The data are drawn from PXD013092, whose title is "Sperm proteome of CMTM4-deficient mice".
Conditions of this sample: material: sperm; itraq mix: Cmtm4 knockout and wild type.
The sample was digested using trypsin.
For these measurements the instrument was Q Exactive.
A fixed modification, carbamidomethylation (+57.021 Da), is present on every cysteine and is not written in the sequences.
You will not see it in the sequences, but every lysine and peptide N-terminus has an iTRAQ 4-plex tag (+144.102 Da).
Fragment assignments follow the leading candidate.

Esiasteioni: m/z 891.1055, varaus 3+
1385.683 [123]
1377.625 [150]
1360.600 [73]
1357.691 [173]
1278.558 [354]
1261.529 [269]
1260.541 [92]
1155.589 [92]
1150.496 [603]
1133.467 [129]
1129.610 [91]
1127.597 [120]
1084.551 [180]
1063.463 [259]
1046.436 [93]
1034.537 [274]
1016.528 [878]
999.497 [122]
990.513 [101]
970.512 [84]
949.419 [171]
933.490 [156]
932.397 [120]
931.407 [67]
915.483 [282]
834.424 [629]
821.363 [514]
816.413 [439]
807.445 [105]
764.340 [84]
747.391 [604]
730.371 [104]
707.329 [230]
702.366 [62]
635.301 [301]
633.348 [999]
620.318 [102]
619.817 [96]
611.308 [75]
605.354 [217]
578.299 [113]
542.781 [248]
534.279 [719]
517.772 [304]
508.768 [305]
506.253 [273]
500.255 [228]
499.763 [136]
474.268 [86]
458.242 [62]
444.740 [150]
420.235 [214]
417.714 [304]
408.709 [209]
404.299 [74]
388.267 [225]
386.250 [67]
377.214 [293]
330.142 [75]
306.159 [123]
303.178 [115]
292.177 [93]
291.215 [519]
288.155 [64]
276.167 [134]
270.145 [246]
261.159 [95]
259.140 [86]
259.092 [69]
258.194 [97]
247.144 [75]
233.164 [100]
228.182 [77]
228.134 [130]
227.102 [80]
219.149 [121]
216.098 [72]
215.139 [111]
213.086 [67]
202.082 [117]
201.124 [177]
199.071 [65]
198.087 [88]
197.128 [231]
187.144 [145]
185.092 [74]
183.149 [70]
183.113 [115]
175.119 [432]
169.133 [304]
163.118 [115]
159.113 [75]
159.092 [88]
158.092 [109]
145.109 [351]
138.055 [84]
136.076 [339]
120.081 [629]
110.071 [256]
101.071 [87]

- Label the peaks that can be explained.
  633.348 [b4], 1016.528 [b8-H2O], 534.279 [b3], 834.424 [b6], 120.081 [F immonium], 747.391 [b5], 1150.496 [y10], 821.363 [y7], 816.413 [b6-H2O], 175.119 [y1], 1278.558 [y11], 145.109 [intact tag], 635.301 [y5], 377.214 [y3], 915.483 [b7-H2O], 1034.537 [b8], 506.253 [y4], 1261.529 [y11-NH3], 1063.463 [y9], 270.145 [SVT-H2O internal], 197.128 [TL-H2O internal], 605.354 [a4], 420.235 [b2], 201.124 [VT internal], 949.419 [y8], 933.490 [b7], 1377.625 [y12], 187.144 [TL-CO internal], 276.167 [y2], 228.134 [VQ internal], 1133.467 [y10-NH3], 219.149 [FV-CO internal], 932.397 [y8-NH3], 202.082 [NS internal], 183.113 [VT-H2O internal], 215.139 [TL internal], 158.092 [y1-NH3], 730.371 [b5-NH3], 233.164 [LF-CO internal], 261.159 [LF internal], 292.177 [b1], 1046.436 [y9-NH3], 1260.541 [y11-H2O], 1129.610 [b9-H2O], 198.087 [QS-H2O internal], 101.071 [Q immonium], 259.140 [y2-NH3], 764.340 [y6], 247.144 [FV internal], 330.142 [QSN internal], 1360.600 [y12-NH3], 216.098 [QS internal], 259.092 [EE internal], 931.407 [y8-H2O], 288.155 [SVT internal]

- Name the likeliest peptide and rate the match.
  FQNVNSVTLFVQSNQGEEETTR, probability 99%

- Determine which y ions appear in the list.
  y1, y2, y3, y4, y5, y6, y7, y8, y9, y10, y11 and y12.